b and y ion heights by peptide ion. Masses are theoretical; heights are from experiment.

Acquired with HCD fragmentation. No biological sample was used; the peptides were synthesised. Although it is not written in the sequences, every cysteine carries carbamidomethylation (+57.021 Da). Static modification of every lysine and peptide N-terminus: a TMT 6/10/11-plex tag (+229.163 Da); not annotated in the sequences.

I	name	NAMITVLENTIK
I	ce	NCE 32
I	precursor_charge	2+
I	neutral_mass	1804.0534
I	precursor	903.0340
344.213 <39>(b1)  376.276 <100>(y1)  415.250 <56>(b2)  489.360 <29>(y2)  546.291 <95>(b3)
590.407 <22>(y3)  659.375 <93>(b4)  704.450 <46>(y4)  760.422 <56>(b5)  833.493 <46>(y5)
859.491 <59>(b6)  946.577 <73>(y6)  972.575 <41>(b7)  1045.646 <32>(y7)  1101.618 <34>(b8)
1146.693 <76>(y8)  1215.661 <15>(b9)  1259.777 <37>(y9)  1316.708 <17>(b10)  1390.818 <27>(y10)
1429.792 <12>(b11)  1461.855 <17>(y11)

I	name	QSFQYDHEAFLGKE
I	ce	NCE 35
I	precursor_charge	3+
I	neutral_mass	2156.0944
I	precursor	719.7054
120.081 <8>(F immonium)  358.229 <13>(b1)  445.261 <12>(b2)  505.318 <12>(y2)  562.340 <85>(y3)
568.272 <77>(b7++)  580.319 <7>(y8++)  592.329 <20>(b3)  632.793 <100>(b8++)  668.312 <65>(b9++)
675.424 <58>(y4)  720.388 <43>(b4)  741.846 <13>(b10++)  798.388 <2>(b11++)  822.492 <38>(y5)
883.451 <11>(b5)  893.529 <47>(y6)  998.478 <63>(b6)  1022.572 <18>(y7)  1135.537 <2>(b7)
1159.631 <2>(y8)  1264.580 <1>(b8)

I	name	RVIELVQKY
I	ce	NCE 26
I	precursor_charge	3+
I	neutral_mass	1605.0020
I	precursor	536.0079
182.081 <6>(y1)  299.716 <5>(b3++)  334.202 <9>(y3++)  364.237 <57>(b4++)  420.779 <28>(b5++)
470.313 <79>(b6++)  534.342 <62>(b7++)  539.339 <82>(y2)  667.398 <100>(y3)  712.971 <11>(b8++)
727.466 <15>(b4)  766.466 <22>(y4)  840.550 <21>(b5)  879.550 <24>(y5)  939.619 <19>(b6)
1067.677 <7>(b7)

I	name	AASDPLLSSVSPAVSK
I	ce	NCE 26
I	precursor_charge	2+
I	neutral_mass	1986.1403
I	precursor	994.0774
301.207 <6>(b1)  372.244 <6>(b2)  376.276 <10>(y1)  459.276 <5>(b3)  463.308 <13>(y2)
562.376 <4>(y3)  574.303 <100>(b4)  671.356 <1>(b5)  707.429 <1>(y12++)  730.466 <21>(y5)
784.440 <7>(b6)  817.498 <19>(y6)  897.524 <13>(b7)  916.567 <5>(y7)  984.556 <5>(b8)
1003.599 <7>(y8)  1071.588 <3>(b9)  1090.631 <13>(y9)  1170.657 <7>(b10)  1203.715 <5>(y10)
1257.689 <8>(b11)  1413.851 <37>(y12)  1524.847 <3>(b14)  1528.878 <1>(y13)  1611.879 <1>(b15)
1615.910 <1>(y14)